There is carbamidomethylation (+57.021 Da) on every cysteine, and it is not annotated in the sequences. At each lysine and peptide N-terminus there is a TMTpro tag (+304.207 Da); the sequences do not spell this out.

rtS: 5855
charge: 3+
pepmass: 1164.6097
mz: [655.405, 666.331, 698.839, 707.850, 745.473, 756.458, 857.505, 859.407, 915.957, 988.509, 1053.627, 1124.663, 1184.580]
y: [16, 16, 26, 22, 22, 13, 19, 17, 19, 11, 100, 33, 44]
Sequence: VDLIY(ph)QNTTAMTIYENLAPVTTFGK
Reliability: 0.85
Calculated monoisotopic mass: 3490.7956 Da; Precursor error: +3.3 ppm; Bonds covered: 7 of 24; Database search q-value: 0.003; Source protein: Receptor-type tyrosine-protein phosphatase eta (PTPRJ, Q12913); Residues: 1307-1331; Protein's organism: Homo sapiens; Residues whose order the peaks leave open: V1-I4, Q6-L17, P19-V20, F23-K25
Interpreted peaks: y7 1053.63 | y8 1124.66 | b4 745.47 | y5 857.51 | y3 655.41 | y4 756.46 | b5 988.51

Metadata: Taxonomy: Homo sapiens. Phosphoproteomics study of how lung adenocarcinoma cells with ROS1 fusions adapt their signalling shortly after ALK/ROS1 kinase inhibition, focusing on Mig6 and EGFR feedback. Patient-derived ROS1 fusion cells (Cuto28) were treated with DMSO, afatinib, crizotinib or entrectinib, alone or combined with afatinib, in triplicate. The samples were TMT-multiplexed with a pooled boosting channel and profiled for tyrosine and global phosphorylation. Urea lysis, trypsin digestion, phosphotyrosine immunoprecipitation or global IMAC enrichment after high-pH RP fractionation (12 fractions), TMTpro 16-plex labelling, nanoLC-MS/MS on Q Exactive HF-X with top-20 DDA. Proteolysis was carried out with trypsin.